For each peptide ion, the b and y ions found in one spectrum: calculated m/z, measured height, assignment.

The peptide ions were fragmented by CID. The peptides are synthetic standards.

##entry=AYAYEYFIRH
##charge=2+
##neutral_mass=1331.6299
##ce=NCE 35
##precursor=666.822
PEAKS
235.108, 290 "b2"
306.145, 280 "b3"
312.178, 320 "y2"
368.200, 10 "y5^2"
425.262, 280 "y3"
432.722, 30 "y6^2"
469.208, 60 "b4"
514.253, 440 "y7^2"
549.772, 970 "y8^2"
572.330, 590 "y4"
589.287, 60 "b9^2"
598.251, 170 "b5"
631.304, 160 "y9^2"
735.394, 1000 "y5"
761.314, 100 "b6"
864.436, 850 "y6"
908.383, 130 "b7"
1021.467, 120 "b8"
1027.500, 530 "y7"
1098.537, 420 "y8"
1177.568, 910 "b9"

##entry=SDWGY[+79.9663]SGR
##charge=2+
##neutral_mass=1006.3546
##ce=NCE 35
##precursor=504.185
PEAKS
175.119, 10 "y1"
203.066, 30 "b2"
319.172, 70 "y3"
389.146, 100 "b3"
403.155, 1000 "y6^2"
446.167, 60 "b4"
460.669, 30 "y7^2"
562.202, 100 "y4"
619.224, 410 "y5"
689.197, 40 "b5"
805.303, 130 "y6"

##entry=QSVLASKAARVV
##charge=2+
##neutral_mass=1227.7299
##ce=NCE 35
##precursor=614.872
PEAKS
216.098, 128 "b2"
217.155, 117 "y2"
315.166, 202 "b3"
322.216, 21 "y6^2"
357.711, 21 "b7^2"
373.256, 202 "y3"
393.229, 426 "b8^2"
401.251, 202 "y8^2"
428.250, 160 "b4"
428.748, 64 "b9^2"
444.293, 234 "y4"
457.793, 170 "y9^2"
499.287, 234 "b5"
507.327, 660 "y10^2"
515.330, 862 "y5"
550.843, 234 "y11^2"
556.333, 1000 "b11^2"
586.320, 170 "b6"
643.425, 255 "y6"
714.414, 53 "b7"
730.457, 840 "y7"
785.452, 64 "b8"
801.494, 776 "y8"
856.489, 64 "b9"
914.578, 500 "y9"
1012.590, 149 "b10"
1013.647, 362 "y10"
1100.679, 11 "y11"
1111.658, 11 "b11"